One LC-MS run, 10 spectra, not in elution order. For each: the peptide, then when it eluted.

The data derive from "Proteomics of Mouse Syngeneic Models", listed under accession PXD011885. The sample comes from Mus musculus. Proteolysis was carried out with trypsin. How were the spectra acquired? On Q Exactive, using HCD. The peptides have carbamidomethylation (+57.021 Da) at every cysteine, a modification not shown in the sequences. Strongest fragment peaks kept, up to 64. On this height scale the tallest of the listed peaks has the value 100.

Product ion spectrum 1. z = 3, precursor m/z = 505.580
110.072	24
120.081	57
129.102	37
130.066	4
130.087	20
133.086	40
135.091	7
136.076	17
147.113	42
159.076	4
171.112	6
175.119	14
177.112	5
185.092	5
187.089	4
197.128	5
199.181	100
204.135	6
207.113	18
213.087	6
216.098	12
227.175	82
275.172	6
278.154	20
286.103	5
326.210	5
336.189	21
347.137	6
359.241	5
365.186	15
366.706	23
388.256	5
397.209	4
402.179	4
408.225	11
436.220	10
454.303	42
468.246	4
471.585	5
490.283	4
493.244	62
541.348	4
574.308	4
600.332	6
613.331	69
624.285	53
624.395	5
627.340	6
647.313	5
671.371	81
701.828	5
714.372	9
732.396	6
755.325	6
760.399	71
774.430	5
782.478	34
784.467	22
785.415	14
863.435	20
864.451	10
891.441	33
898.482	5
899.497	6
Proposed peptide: ILRDDFMMGASMK
Match probability: 0.99
Lower-ranked matches: nothing close
Peak identities:
m/z 199.181: a2
m/z 227.175: b2
m/z 760.399: b6
m/z 613.331: b5
m/z 493.244: y5
m/z 120.081: immonium F
m/z 624.285: y6
m/z 147.113: y1
m/z 129.102: y1-H2O
m/z 891.441: b7
m/z 278.154: y2
m/z 130.087: y1-NH3
m/z 365.186: y3
m/z 216.098: GAS internal
m/z 436.220: y4
m/z 347.137: MGAS internal
m/z 755.325: y7
m/z 159.076: AS internal
RT (min): 80.4

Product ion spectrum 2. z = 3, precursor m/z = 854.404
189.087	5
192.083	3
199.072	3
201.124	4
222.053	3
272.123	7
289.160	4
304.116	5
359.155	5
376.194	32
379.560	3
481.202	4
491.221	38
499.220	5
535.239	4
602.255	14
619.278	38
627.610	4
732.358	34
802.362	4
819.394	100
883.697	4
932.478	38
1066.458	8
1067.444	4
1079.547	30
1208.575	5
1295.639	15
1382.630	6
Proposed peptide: STTSSATDSLDLSSEFLSLQDSGGR
Match probability: 0.99
Lower-ranked matches: nothing close
Peak identities:
m/z 819.394: y8
m/z 932.478: y9
m/z 491.221: y5
m/z 619.278: y6
m/z 732.358: y7
m/z 376.194: y4
m/z 1079.547: y10
m/z 1295.639: y12
m/z 602.255: y6-NH3
m/z 1066.458: b11
m/z 272.123: b3-H2O
m/z 1382.630: y13
m/z 1208.575: y11
m/z 304.116: TDS internal
m/z 359.155: b4-H2O
m/z 189.087: b2
m/z 802.362: y8-NH3
m/z 201.124: SL internal
m/z 535.239: b6
m/z 289.160: y3
RT (min): 115.1

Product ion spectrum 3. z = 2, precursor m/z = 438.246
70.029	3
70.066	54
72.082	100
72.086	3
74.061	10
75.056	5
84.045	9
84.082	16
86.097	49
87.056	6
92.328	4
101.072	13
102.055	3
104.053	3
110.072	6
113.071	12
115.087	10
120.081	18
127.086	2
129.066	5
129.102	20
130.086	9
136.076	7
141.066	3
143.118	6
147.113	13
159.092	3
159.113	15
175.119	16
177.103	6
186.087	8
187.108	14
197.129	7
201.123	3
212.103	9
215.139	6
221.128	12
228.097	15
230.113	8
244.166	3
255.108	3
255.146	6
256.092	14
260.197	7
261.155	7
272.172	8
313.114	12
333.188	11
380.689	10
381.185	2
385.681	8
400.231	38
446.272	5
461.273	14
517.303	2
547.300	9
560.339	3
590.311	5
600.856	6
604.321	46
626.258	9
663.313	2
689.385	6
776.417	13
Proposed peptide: VSVENSLK
Match probability: 0.99
Lower-ranked matches: nothing close
Peak identities:
m/z 72.082: immonium V
m/z 86.097: immonium L/I
m/z 129.102: y1-H2O
m/z 84.082: immonium K-NH3
m/z 159.113: a2
m/z 461.273: y4
m/z 187.108: b2
m/z 776.417: y7
m/z 147.113: y1
m/z 84.045: immonium E-H2O
m/z 130.086: y1-NH3
m/z 260.197: y2
m/z 87.056: immonium N
m/z 689.385: y6
m/z 590.311: y5
m/z 102.055: immonium E
RT (min): 41.8

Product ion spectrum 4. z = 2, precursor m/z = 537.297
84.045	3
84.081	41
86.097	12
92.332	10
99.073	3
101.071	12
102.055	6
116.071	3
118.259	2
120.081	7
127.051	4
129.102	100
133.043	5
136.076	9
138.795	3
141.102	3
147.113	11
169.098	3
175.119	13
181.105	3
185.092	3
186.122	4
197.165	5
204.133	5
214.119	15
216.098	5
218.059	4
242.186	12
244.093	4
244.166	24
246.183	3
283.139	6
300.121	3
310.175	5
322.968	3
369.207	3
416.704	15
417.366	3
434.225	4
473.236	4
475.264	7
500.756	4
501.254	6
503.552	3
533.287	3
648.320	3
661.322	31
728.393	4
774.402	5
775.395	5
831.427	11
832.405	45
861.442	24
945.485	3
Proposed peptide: KLPSDVTEGK
Match probability: 0.99
Lower-ranked matches: nothing close
Peak identities:
m/z 129.102: y1-H2O
m/z 832.405: y8
m/z 84.081: immonium K-NH3
m/z 416.704: y8++
m/z 242.186: b2
m/z 86.097: immonium L/I
m/z 147.113: y1
m/z 102.055: immonium E
m/z 204.133: y2
m/z 434.225: y4
m/z 186.122: y2-H2O
m/z 945.485: y9
m/z 648.320: y6
m/z 84.045: immonium E-H2O
m/z 533.287: y5
m/z 300.121: PSD internal
RT (min): 34.5

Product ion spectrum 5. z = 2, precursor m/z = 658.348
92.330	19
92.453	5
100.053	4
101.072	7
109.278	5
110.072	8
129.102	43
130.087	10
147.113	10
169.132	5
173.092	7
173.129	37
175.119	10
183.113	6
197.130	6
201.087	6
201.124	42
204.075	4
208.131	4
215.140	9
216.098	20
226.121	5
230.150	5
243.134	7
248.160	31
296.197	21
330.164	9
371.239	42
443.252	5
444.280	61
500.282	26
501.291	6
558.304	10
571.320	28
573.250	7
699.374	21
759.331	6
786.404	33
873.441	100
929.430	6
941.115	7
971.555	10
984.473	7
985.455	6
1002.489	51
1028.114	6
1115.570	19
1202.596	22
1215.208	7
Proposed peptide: ISLESSQAEPVR
Match probability: 0.99
Lower-ranked matches: nothing close
Peak identities:
m/z 873.441: y8
m/z 1002.489: y9
m/z 201.124: b2
m/z 371.239: y3
m/z 173.129: a2
m/z 786.404: y7
m/z 571.320: y5
m/z 500.282: y4
m/z 1202.596: y11
m/z 296.197: b3-H2O
m/z 699.374: y6
m/z 216.098: SQ internal
m/z 1115.570: y10
m/z 175.119: y1
m/z 215.140: LE-CO internal
m/z 330.164: SLE internal
m/z 101.072: immonium Q
m/z 243.134: LE internal
m/z 984.473: y9-H2O
m/z 173.092: AE-CO internal
m/z 985.455: y9-NH3
m/z 183.113: b2-H2O
m/z 197.130: PV internal
m/z 201.087: AE internal
m/z 443.252: b4
m/z 169.132: PV-CO internal
RT (min): 59.0

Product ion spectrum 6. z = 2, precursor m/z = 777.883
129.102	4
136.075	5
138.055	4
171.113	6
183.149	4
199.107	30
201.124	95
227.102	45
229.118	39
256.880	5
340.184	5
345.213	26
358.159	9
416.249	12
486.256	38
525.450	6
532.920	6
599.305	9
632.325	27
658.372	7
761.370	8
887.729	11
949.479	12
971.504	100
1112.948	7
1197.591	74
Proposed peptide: DIEPEPLESEAPTK
Match probability: 0.99
Lower-ranked matches: nothing close
Peak identities:
m/z 971.504: y9
m/z 201.124: a2
m/z 1197.591: y11
m/z 227.102: EP internal
m/z 229.118: b2
m/z 486.256: y9++
m/z 199.107: PT internal
m/z 632.325: y6
m/z 345.213: y3
m/z 416.249: y4
m/z 358.159: b3
m/z 599.305: y11++
m/z 761.370: y7
m/z 171.113: PT-CO internal
m/z 340.184: IEP internal
m/z 129.102: y1-H2O
RT (min): 71.5

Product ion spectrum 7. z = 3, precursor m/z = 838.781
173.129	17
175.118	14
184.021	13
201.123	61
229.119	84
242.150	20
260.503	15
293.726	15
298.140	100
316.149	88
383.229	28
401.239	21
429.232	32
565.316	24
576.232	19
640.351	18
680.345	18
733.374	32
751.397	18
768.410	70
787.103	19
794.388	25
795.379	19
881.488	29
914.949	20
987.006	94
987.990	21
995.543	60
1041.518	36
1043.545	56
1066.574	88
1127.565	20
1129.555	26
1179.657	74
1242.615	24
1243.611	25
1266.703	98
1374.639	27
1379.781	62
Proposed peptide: LDSLLSDYDILSLANIQQHSIR
Match probability: 0.99
Lower-ranked matches: nothing close
Peak identities:
m/z 298.140: b3-H2O
m/z 1266.703: y11
m/z 987.006: y17++
m/z 316.149: b3
m/z 1066.574: y9
m/z 229.119: b2
m/z 1179.657: y10
m/z 768.410: y6
m/z 1379.781: y12
m/z 201.123: a2
m/z 995.543: y8
m/z 1043.545: y18++
m/z 429.232: b4
m/z 881.488: y7
m/z 401.239: a4
m/z 242.150: IQ internal
m/z 640.351: y5
m/z 175.118: y1
RT (min): 128.3

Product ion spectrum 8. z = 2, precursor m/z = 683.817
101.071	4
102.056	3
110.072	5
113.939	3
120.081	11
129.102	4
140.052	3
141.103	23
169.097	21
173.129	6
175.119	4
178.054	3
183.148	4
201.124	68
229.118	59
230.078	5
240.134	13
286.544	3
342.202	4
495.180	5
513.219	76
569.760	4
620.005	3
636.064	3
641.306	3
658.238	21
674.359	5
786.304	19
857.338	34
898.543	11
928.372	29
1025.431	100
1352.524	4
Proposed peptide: DLLPAAQYCCR
Match probability: 0.99
Lower-ranked matches: nothing close
Peak identities:
m/z 1025.431: y8
m/z 513.219: y8++
m/z 201.124: a2
m/z 229.118: b2
m/z 857.338: y6
m/z 928.372: y7
m/z 141.103: PA-CO internal
m/z 658.238: y4
m/z 169.097: PA internal
m/z 786.304: y5
m/z 240.134: PAA internal
m/z 495.180: y3
m/z 175.119: y1
m/z 569.760: y9++
m/z 342.202: b3
m/z 101.071: immonium Q
RT (min): 75.3

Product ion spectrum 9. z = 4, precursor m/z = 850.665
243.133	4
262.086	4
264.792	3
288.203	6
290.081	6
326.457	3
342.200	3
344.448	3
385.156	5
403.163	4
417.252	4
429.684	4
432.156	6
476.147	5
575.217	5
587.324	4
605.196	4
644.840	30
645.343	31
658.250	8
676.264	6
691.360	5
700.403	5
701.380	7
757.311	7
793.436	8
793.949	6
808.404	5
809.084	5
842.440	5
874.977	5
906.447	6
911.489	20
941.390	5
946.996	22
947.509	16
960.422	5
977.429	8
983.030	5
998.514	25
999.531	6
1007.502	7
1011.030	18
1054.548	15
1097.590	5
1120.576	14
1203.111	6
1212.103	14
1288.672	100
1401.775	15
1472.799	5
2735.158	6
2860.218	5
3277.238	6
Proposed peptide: CEEGVTVTTPSMSGAGSYLALPALTNTHHELR
Match probability: 0.99
Lower-ranked matches: nothing close
Peak identities:
m/z 1288.672: y11
m/z 645.343: y11++ M+1
m/z 644.840: y11++
m/z 946.996: y17++
m/z 1011.030: y19++
m/z 1401.775: y12
m/z 1054.548: y20++
m/z 1212.103: y23++
m/z 1120.576: y9
m/z 658.250: b6-H2O
m/z 977.429: b9
m/z 793.436: y14++
m/z 701.380: y12++
m/z 1007.502: y8
m/z 757.311: b7-H2O
m/z 1203.111: y23-H2O++
m/z 906.447: y7
m/z 676.264: b6
m/z 288.203: y2
m/z 290.081: b2
m/z 874.977: y15++
m/z 808.404: y23+++
m/z 476.147: b4
m/z 1472.799: y13
m/z 575.217: b5
m/z 691.360: y5
m/z 243.133: EL internal
m/z 417.252: y3
m/z 403.163: PSMS internal
m/z 262.086: a2
RT (min): 102.8

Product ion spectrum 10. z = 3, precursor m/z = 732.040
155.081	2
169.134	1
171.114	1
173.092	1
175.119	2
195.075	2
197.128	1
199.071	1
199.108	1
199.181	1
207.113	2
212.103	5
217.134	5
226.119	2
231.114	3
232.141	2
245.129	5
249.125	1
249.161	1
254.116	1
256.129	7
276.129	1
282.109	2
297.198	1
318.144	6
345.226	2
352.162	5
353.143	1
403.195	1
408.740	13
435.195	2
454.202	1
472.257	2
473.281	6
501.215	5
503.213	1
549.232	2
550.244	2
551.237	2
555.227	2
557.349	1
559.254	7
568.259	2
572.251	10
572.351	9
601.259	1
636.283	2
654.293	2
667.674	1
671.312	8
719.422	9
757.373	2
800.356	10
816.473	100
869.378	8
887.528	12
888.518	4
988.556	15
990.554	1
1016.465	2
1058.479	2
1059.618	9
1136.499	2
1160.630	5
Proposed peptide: NPSAMAVESFTATAPFVQIGR
Match probability: 0.99
Lower-ranked matches: nothing close
Peak identities:
m/z 816.473: y7
m/z 988.556: y9
m/z 408.740: y7++
m/z 572.251: b6
m/z 800.356: b8
m/z 719.422: y6
m/z 572.351: y5
m/z 671.312: b7
m/z 869.378: b9-H2O
m/z 256.129: PSA internal
m/z 473.281: y4
m/z 245.129: PF internal
m/z 1160.630: y11
m/z 217.134: PF-CO internal
m/z 501.215: b5
m/z 212.103: b2
m/z 352.162: b4-H2O
m/z 231.114: FT-H2O internal
m/z 345.226: y3
m/z 1016.465: b10-H2O
m/z 472.257: PFVQ internal
m/z 282.109: b3-NH3
m/z 155.081: TA-H2O internal
m/z 175.119: y1
m/z 195.075: b2-NH3
m/z 654.293: b7-NH3
m/z 232.141: y2
m/z 555.227: b6-NH3
m/z 353.143: b4-NH3
m/z 173.092: TA internal
m/z 171.114: AV internal
m/z 249.125: FT internal
RT (min): 117.5